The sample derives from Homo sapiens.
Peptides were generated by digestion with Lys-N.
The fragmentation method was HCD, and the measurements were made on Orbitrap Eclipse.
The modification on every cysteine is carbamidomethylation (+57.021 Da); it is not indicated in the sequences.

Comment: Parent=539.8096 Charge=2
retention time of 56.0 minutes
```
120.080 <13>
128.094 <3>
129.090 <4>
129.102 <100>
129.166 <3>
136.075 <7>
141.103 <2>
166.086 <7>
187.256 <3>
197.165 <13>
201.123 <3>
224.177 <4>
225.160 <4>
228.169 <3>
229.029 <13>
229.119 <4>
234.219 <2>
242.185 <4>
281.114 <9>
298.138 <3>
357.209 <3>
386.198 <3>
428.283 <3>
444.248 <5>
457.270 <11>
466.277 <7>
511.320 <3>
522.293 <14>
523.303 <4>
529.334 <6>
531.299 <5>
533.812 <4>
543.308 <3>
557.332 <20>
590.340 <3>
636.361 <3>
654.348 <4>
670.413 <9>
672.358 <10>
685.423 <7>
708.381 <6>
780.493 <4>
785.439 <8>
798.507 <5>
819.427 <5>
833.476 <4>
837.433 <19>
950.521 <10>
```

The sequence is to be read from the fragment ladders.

Precursor (2+) at m/z 539.8096: neutral mass 1077.605 Da.

y series, C-terminal residue first, counted from water plus a proton (19.018):
y1 166.086: +147.068 = F
y2 281.114: +115.028 = D
y4 522.293: +241.179 = a gap that fits K + L/I (order open)
y? 837.433: +315.140 = a gap that fits E + W (order open)
y? 950.521: +113.088 = L/I
From the final y ion to the whole peptide (MH+): 128.09 = K

With a proton (1.007) as the starting point, the b ladder from the N-terminus reads:
b2 242.185: +241.178 = a gap that fits K + L/I (order open)
b? 557.332: +315.147 = a gap, not read here
b? 685.423: +128.091 = K
b? 798.507: +113.084 = L/I
End of the b ladder to MH+ - H2O: 262.09 = a gap that fits D + F, or M + M (order open)

Partial sequence: KL(315.147 Da)KLDF. L = Leu or Ile.

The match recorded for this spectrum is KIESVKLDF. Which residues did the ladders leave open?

315.147 = ESV (calculated 315.143)
Whole peptide: calculated 1077.607 Da, measured 1077.605.

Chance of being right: 99%
Ion assignments: b(5) 557.332 | y(7) 837.433 | y(4) 522.293 | imm F 120.080 | b(8)²⁺ 457.270 | y(8) 950.521 | y(2) 281.114 | y(1) 166.086 | b(6) 685.423 | a(5) 529.334 | parent-NH3²⁺ 531.299 | y(7)-H2O 819.427 | b(7) 798.507 | b(2) 242.185 | b(2)-NH3 225.160 | b(2)-H2O 224.177 | b(7)-H2O 780.493 | internal SVKL 428.283